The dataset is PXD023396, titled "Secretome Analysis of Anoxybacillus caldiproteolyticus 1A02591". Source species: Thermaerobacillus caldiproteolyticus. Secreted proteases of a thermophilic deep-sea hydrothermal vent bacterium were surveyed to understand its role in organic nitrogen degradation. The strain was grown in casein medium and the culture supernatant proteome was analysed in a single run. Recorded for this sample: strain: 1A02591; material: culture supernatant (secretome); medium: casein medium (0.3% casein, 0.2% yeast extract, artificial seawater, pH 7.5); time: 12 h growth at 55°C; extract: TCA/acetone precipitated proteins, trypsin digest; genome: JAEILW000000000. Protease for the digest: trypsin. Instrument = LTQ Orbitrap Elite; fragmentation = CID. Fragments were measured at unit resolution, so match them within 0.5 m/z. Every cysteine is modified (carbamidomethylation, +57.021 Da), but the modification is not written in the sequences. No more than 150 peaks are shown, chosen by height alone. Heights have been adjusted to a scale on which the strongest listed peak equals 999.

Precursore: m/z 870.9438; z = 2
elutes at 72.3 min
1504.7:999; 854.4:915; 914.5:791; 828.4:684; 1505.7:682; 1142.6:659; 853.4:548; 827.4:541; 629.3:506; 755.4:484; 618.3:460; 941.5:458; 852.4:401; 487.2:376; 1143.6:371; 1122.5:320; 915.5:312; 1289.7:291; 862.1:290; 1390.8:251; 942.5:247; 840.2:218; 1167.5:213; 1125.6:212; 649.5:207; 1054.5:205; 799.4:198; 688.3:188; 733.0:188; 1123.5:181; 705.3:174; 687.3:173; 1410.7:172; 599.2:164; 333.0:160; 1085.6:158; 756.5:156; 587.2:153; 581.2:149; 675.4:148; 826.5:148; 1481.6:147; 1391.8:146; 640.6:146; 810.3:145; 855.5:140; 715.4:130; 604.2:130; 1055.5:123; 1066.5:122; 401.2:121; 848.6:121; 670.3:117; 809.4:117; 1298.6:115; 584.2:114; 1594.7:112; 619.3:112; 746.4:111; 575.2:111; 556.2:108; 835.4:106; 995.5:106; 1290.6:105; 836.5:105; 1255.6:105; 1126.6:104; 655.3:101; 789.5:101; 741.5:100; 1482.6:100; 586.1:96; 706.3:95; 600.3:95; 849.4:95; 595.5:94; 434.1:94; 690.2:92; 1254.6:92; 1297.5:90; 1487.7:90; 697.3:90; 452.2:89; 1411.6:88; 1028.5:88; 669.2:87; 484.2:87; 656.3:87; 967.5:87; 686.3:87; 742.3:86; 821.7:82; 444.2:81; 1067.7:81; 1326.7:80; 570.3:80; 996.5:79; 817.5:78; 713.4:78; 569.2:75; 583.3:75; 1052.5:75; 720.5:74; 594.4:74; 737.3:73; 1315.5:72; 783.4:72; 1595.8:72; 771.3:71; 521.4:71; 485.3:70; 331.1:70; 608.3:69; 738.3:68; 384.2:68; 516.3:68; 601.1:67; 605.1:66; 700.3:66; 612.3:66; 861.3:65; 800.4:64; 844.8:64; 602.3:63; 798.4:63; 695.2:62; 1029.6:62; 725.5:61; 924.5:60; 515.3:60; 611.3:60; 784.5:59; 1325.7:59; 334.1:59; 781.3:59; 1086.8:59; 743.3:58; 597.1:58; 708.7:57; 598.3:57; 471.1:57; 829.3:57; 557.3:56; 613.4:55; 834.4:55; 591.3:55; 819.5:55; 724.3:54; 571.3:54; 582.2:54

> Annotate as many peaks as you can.
ion	m/z
y3	331.1
y4	444.2
y5	515.3
y6	675.4
y7	746.4
y8	817.5
y9	914.5
y10	1028.5
y11	1085.6
y12	1142.6
y13	1289.7
y14	1390.8
y15	1504.7
b4	452.2
b5	599.2
b6	656.3
b7	713.4
b8	827.4
b9	924.5
b10	995.5
b11	1066.5
b13	1297.5
b14	1410.7
b15	1481.6
b16	1594.7
y12-NH3	1125.6
y15-NH3	1487.7
b4-H2O	434.1
b5-H2O	581.2
b7-H2O	695.2
b8-H2O	809.4
b8-NH3	810.3
a10	967.5
p-H2O 2+	862.1
y9 M+1	915.5
b10 M+1	996.5
y10 M+1	1029.6
y12-NH3 M+1	1126.6
y12 M+1	1143.6
y13 M+1	1290.6
y14 M+1	1391.8
b14 M+1	1411.6
b15 M+1	1482.6
y15 M+1	1505.7
b16 M+1	1595.8

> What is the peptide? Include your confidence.
HVNTFGGNPAACALALK [confident]

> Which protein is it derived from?
Adenosylmethionine-8-amino-7-oxononanoate aminotransferase (HNR31_002877, A0A7V9Z8P2), residues 314 to 330.

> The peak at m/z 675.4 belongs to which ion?
It is y6 at m/z 675.4: the last 6 residues (CALALK), charge 1+.

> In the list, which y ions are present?
y3, y4, y5, y6, y7, y8, y9, y10, y11, y12, y13, y14 and y15.